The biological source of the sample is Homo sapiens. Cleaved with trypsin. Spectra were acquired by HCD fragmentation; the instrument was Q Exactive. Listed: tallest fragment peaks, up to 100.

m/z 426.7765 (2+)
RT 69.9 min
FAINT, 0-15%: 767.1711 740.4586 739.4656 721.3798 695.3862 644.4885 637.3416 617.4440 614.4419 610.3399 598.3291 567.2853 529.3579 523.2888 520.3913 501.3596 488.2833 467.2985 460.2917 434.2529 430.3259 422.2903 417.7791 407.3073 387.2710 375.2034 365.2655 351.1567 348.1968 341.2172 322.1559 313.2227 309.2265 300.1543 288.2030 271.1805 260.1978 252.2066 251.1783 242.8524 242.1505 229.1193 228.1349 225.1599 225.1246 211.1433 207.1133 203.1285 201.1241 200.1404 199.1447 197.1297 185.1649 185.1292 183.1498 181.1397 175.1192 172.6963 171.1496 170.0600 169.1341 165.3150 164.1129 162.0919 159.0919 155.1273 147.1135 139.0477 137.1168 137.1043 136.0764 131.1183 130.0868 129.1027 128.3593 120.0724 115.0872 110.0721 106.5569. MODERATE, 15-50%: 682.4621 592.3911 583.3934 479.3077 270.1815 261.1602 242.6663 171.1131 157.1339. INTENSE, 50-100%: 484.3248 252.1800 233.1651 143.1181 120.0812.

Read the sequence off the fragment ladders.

Precursor neutral mass is 851.538 Da (m/z 426.7765, charge state 2+).

y series from the C-terminal end, starting value H2O + H+ (19.018):
y1 155.1273: +136.1095 = K(+8.01)
y2 252.1800: +97.0527 = P
y3 365.2655: +113.0855 = L/I
y4 422.2903: +57.0248 = G
y5 479.3077: +57.0174 = G
y6 592.3911: +113.0834 = L/I
y7 739.4656: +147.0745 = F
The last y ion falls 113.08 short of MH+, which corresponds to L/I

Beginning at a proton (1.007), read the b ions from the N-terminus:
b2 261.1602: +260.1529 = a gap consistent with F + L/I
b(n) 488.2833: +227.1231 = a gap consistent with A + R, or L/I + N, or Q + V
Subtracting water and the last b ion from MH+: 346.25 = a stretch that the mass alone does not identify

LFIGGIPK[+8.0142] is the matched peptide, and its calculated mass is 851.536 Da. The mass differences alone cannot distinguish L from I.

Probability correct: 0.99
Matched peaks: {"F immonium": 120.0812, "y1-H2O+": 137.1168, "y1+": 155.1273, "IGG internal": 228.1349, "a2+": 233.1651, "y2+": 252.1800, "b2+": 261.1602, "IGGI internal": 341.2172, "y3+": 365.2655, "FIGG internal": 375.2034, "y4+": 422.2903, "a5+": 460.2917, "y5+": 479.3077, "b5+": 488.2833, "y6+": 592.3911, "y7+": 739.4656}